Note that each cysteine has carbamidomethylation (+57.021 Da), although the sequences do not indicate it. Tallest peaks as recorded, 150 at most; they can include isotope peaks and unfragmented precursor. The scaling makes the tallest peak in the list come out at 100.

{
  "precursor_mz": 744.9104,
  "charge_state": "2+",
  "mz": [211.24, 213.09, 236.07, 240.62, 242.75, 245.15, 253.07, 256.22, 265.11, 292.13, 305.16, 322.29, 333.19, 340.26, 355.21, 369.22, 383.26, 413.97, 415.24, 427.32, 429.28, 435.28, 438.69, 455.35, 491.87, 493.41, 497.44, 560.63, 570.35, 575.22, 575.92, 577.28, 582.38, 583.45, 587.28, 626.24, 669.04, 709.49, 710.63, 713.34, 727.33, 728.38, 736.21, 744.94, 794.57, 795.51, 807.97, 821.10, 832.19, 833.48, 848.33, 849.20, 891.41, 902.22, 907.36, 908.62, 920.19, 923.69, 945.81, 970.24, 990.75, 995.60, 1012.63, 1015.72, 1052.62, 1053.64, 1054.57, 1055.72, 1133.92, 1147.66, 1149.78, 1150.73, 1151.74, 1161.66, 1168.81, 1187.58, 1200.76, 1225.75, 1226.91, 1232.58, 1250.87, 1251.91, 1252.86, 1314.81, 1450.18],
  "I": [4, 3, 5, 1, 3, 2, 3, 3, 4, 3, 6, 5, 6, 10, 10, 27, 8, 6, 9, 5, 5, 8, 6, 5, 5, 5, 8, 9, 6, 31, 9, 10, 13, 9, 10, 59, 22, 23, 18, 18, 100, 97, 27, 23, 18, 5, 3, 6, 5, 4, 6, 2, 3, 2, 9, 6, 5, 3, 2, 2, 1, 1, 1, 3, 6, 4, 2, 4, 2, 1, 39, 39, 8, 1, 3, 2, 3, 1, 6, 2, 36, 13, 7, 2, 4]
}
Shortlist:
  [Delta:H(2)C(2)]-VITPEDLLFLM[Oxidation]R (75%)
  other (25%)
Annotated peaks: [(435.28, "y3"), (582.38, "y4"), (923.69, "y7"), (1052.62, "y8"), (1149.78, "y9"), (575.22, "y9 2+"), (1250.87, "y10"), (626.24, "y10 2+"), (340.26, "b3"), (794.57, "b7"), (907.36, "b8"), (1314.81, "b11"), (305.16, "y2-NH3"), (211.24, "a2"), (736.21, "precursor-H2O 2+"), (795.51, "b7 13C"), (1053.64, "y8 13C"), (1251.91, "y10 13C")]

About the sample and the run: The sample material stems from Homo sapiens. Sample conditions: strain: MCF-7; material: cells; extract: immunoprecipitate, in-gel trypsin digest. Proteins were digested with trypsin. Fragments were measured at unit resolution, so match them within 0.5 m/z.